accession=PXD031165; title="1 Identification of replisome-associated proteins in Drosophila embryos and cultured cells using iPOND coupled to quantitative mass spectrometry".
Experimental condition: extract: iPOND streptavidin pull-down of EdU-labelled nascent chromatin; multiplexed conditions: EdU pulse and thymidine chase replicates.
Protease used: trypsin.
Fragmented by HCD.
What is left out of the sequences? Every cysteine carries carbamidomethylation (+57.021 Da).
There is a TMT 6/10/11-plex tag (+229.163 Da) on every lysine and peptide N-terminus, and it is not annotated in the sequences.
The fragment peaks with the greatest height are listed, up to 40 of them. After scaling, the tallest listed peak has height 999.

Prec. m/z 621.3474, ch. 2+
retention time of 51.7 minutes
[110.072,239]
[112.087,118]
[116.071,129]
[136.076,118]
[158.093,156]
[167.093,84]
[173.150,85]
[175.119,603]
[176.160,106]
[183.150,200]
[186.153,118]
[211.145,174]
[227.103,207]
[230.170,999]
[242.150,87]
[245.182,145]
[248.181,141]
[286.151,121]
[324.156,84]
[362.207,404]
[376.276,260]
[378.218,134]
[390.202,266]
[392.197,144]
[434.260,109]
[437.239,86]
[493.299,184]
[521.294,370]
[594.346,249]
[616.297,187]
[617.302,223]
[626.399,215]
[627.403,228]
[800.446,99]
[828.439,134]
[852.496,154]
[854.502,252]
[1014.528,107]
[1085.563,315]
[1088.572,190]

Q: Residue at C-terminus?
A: Arginine (R)

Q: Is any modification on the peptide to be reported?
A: None to report.

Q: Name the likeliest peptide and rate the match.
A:
* CPEPILQR (95%)

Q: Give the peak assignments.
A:
- 230.170: intact tag
- 175.119: y1
- 362.207: a1
- 390.202: b1
- 626.399: y5
- 616.297: b3
- 158.093: y1-NH3
- 852.496: y7
- 286.151: y2-NH3
- 112.087: imm(R-NH3)
- 437.239: internal-PEPI
- 324.156: internal-PEP

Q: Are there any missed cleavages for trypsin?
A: The peptide contains none.

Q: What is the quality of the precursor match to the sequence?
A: m/z (calc) = 621.3473; error = +0.1 ppm.

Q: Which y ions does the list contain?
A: y1, y5 and y7.